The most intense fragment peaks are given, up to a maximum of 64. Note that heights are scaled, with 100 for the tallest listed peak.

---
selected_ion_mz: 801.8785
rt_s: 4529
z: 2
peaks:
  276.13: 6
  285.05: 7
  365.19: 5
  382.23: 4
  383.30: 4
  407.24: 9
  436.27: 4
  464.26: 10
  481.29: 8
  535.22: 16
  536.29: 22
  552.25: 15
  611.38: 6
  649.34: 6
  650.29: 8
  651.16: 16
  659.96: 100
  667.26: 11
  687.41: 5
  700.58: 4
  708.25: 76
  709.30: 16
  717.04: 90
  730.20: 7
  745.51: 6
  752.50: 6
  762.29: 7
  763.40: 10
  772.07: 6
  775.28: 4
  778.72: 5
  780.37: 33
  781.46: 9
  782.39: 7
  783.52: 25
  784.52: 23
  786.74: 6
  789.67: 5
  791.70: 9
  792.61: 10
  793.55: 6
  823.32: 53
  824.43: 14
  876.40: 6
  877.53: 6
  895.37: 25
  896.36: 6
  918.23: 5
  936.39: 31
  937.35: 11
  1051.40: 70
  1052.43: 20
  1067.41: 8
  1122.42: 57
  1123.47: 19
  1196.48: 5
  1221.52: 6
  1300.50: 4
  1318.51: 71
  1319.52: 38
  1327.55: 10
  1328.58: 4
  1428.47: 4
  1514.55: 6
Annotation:
| m/z | ion |
|---|---|
| 276.13 | y(2) |
| 285.05 | b(3) |
| 365.19 | b(4)-NH3 |
| 382.23 | b(4) |
| 407.24 | y(3) |
| 464.26 | b(5)-NH3 |
| 481.29 | b(5) |
| 535.22 | b(6)-NH3 |
| 536.29 | y(4) |
| 552.25 | b(6) |
| 611.38 | y(11)++ |
| 649.34 | b(7)-H2O |
| 650.29 | b(7)-NH3 |
| 651.16 | y(5) |
| 659.96 | y(12)++ |
| 667.26 | b(7) |
| 708.25 | y(6) |
| 709.30 | y(6) isotope |
| 717.04 | y(13)++ |
| 762.29 | b(8)-H2O |
| 763.40 | b(8)-NH3 |
| 780.37 | b(8) |
| 781.46 | b(8) isotope |
| 792.61 | prec-H2O++ |
| 823.32 | y(7) |
| 824.43 | y(7) isotope |
| 895.37 | b(9) |
| 896.36 | b(9) isotope |
| 936.39 | y(8) |
| 937.35 | y(8) isotope |
| 1051.40 | y(9) |
| 1052.43 | y(9) isotope |
| 1067.41 | b(11) |
| 1122.42 | y(10) |
| 1123.47 | y(10) isotope |
| 1196.48 | b(12) |
| 1221.52 | y(11) |
| 1300.50 | y(12)-H2O |
| 1318.51 | y(12) |
| 1319.52 | y(12) isotope |
| 1327.55 | b(13) |
| 1328.58 | b(13) isotope |
| 1428.47 | b(14) |
Ranking: {"VANPVADLDGDEMTR": "99%"}
Mods: none | Formula: C65H107N19O26S | Theoretical neutral mass: 1601.7355 Da | Intensity explained: 86% | Residues whose order the peaks leave open: V1-A2

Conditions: The peptides come from proteins digested with trypsin. The fragmentation method was CID, and the measurements were made on LTQ Orbitrap. Fragments were measured at unit resolution, so match them within 0.5 m/z.